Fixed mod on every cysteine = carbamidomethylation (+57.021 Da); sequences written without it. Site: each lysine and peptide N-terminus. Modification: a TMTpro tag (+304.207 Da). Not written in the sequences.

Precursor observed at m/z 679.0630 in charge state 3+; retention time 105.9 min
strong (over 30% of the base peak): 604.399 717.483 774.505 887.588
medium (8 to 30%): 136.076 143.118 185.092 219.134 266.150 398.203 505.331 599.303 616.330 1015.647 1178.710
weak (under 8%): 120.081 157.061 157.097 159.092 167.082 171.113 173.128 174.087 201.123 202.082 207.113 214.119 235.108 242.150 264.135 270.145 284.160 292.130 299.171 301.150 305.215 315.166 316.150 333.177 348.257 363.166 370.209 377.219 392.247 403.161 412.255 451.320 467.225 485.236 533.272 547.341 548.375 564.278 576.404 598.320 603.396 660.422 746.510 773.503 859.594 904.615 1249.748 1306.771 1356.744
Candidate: SLVIGLQYAGIPSVNSL 99%
PTMs: only the fixed ones | Chemical formula: C87[13C]7H156N20[15N]2O27 | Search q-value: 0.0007 | Protein match: Synapsin-1 (Syn1, P09951) | Residues: 200-216 | Neutral mass: 2034.167 Da | Specificity: one end was not made by the enzyme
Annotation: {"Imm-Y": 136.076, "IG-CO internal": 143.118, "PS-CO internal": 157.097, "PS-H2O internal": 167.082, "IG internal": 171.113, "NS-CO internal": 174.087, "PS internal": 185.092, "y2-H2O+": 201.123, "NS internal": 202.082, "YA-CO internal": 207.113, "VN internal": 214.119, "y2+": 219.134, "YA internal": 235.108, "LQ internal": 242.150, "QY-CO internal": 264.135, "PSV-H2O internal": 266.150, "PSV internal": 284.160, "QY internal": 292.130, "GLQ internal": 299.171, "SVN internal": 301.150, "intact tag": 305.215, "y3-H2O+": 315.166, "y3-NH3+": 316.150, "y3+": 333.177, "QYA internal": 363.166, "b1+": 392.247, "PSVN internal": 398.203, "IGLQ internal": 412.255, "PSVNS internal": 485.236, "b2+": 505.331, "a3+": 576.404, "y6-H2O+": 598.320, "y6-NH3+": 599.303, "b3+": 604.399, "y6+": 616.330, "b4+": 717.483, "a5+": 746.510, "b5+": 774.505, "a6+": 859.594, "b6+": 887.588, "b7+": 1015.647, "b8+": 1178.710, "b9+": 1249.748, "b10+": 1306.771}

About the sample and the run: Taxon: Rattus norvegicus. The peptides result from digestion with trypsin. Note that the instrument was Q Exactive HF.